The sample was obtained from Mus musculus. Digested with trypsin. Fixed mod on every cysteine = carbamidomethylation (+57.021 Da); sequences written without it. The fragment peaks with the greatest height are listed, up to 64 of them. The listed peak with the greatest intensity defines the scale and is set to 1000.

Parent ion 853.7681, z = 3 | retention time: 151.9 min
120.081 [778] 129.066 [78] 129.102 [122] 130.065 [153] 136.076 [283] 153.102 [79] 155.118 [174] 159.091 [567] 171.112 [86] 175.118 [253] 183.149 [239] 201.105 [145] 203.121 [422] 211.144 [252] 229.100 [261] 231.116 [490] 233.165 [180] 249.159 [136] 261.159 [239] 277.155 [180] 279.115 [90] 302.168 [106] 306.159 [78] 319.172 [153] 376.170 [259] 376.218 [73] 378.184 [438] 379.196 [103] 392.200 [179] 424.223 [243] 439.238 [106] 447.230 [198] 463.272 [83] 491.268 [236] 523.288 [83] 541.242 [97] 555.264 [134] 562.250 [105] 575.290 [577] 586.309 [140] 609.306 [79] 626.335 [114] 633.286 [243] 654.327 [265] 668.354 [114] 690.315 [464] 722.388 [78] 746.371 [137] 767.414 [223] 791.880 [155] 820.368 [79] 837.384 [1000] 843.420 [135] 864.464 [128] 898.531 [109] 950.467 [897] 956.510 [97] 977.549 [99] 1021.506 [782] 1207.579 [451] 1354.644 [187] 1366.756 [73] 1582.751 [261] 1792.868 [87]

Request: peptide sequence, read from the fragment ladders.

The neutral mass is 2558.282 Da for the 3+ precursor at m/z 853.7681.

The y series is read from the C-terminus and starts from water plus a proton (19.018):
y1 175.118: +156.100 = R
y3 319.172: +144.054 = maybe G + S; order not shown
y4 447.230: +128.058 = Q
y5 575.290: +128.060 = Q
y6 690.315: +115.025 = D
y7 837.384: +147.069 = F
y8 950.467: +113.083 = L/I
y9 1021.506: +71.039 = A
y10 1207.579: +186.073 = W
y11 1354.644: +147.065 = F
y13 1582.751: +228.107 = maybe D + L/I, or E + V, or M + P; order not shown
y15 1792.868: +210.117 = maybe L/I + P; order not shown
Mass difference, last y ion to MH+: 766.42 = residues left unassigned

The b ions, taken from the N-terminus, build up from a proton (1.007):
b2 231.116: +230.109 = maybe E + T, or M + V; order not shown
b3 378.184: +147.068 = F
b4 491.268: +113.084 = L/I
b5 654.327: +163.059 = Y
b6 767.414: +113.087 = L/I
b7 864.464: +97.050 = P
b8 977.549: +113.085 = L/I

These steps get as far as [230.109 Da]FLYLPL[228.107 Da]FWALFDQQ[144.054 Da]R, leaving the gaps open. L is written for L/I.

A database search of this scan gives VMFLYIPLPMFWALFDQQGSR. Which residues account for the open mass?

- VM: calculated 230.109, observed 230.109
- PM: calculated 228.093, observed 228.107
- GS: calculated 144.053, observed 144.054
Calculated mass 2558.285 Da; observed 2558.282 Da.

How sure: 99%
Peak labels: 120.081: imm(F), 136.076: imm(Y), 159.091: imm(W), 175.118: y1, 183.149: IP-CO internal, 201.105: PM-CO internal, 203.121: a2, 211.144: IP internal, 229.100: PM internal, 231.116: b2, 233.165: FL-CO internal, 249.159: LY-CO internal, 261.159: FL internal, 277.155: LY internal, 279.115: MF internal, 319.172: y3, 376.170: PMF internal, 378.184: b3, 392.200: MFL internal, 424.223: FLY internal, 439.238: PLPM internal, 447.230: y4, 463.272: a4, 491.268: b4, 555.264: MFLY internal, 562.250: PMFW internal, 575.290: y5, 586.309: PLPMF internal, 626.335: a5, 633.286: PMFWA internal, 654.327: b5, 690.315: y6, 746.371: PMFWAL internal, 767.414: b6, 791.880: y13++, 837.384: y7, 864.464: b7, 950.467: y8, 977.549: b8, 1021.506: y9, 1207.579: y10, 1354.644: y11, 1582.751: y13, 1792.868: y15